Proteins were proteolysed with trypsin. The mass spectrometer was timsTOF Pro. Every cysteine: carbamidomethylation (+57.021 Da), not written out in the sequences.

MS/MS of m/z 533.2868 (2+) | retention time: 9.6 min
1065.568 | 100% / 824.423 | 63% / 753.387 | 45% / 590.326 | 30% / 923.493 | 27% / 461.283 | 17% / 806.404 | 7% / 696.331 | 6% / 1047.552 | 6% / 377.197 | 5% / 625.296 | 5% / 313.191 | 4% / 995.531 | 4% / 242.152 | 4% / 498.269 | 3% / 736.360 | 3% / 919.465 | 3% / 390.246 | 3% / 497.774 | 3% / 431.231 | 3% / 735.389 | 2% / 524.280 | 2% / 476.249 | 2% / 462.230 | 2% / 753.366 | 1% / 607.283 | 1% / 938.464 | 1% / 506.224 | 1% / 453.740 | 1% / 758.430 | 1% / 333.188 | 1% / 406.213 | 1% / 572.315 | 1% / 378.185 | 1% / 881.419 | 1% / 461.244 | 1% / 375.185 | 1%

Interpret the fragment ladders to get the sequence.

At charge 2+, a precursor m/z of 533.2868 gives a neutral mass of 1064.559 Da.

y ladder, starting at 19.018 for water plus a proton, read from the C-terminus:
y ion 390.246: +371.228 = a gap (residues unknown)
y ion 461.283: +71.037 = A
y ion 590.326: +129.043 = E
y ion 753.387: +163.061 = Y
y ion 824.423: +71.036 = A
y ion 923.493: +99.070 = V
Interval from the last y ion to the full peptide (MH+): 142.07 = a gap consistent with A + A

Here is the b series, read from the N-terminus and starting from a proton (1.007):
b ion 242.152: +241.145 = a gap (could be L/I + Q, in either order)
b ion 313.191: +71.039 = A
b ion 476.249: +163.058 = Y
b ion 919.465: +443.216 = a gap (residues unknown)
MH+ minus water minus the last b ion: 128.09 = K

Across the two ladders, b 919.465 to the complement of y 390.246: 243.14 = a gap (could be D + K, or R + S, in either order)

Together the steps give {142.07}VAYEA{243.14}K, with each open stretch written as its mass.

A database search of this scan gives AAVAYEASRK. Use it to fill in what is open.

AA weighs 142.074, for the gap of 142.07.
SR weighs 243.133, for the gap of 243.14.
The peptide's calculated mass is 1064.561 Da.

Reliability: secure, 99%
Fragment ions:
- y3, 390.246
- y4, 461.283
- y5, 590.326
- y6, 753.387
- y6^2, 377.197
- y7, 824.423
- y8, 923.493
- y9^2, 497.774
- b3, 242.152
- b4, 313.191
- b5, 476.249
- b9, 919.465
- y5-H2O, 572.315
- y6-H2O, 735.389
- y6-NH3, 736.360
- y7-H2O, 806.404
- y8-NH3^2, 453.740
- p-H2O^2, 524.280
- p, 1065.568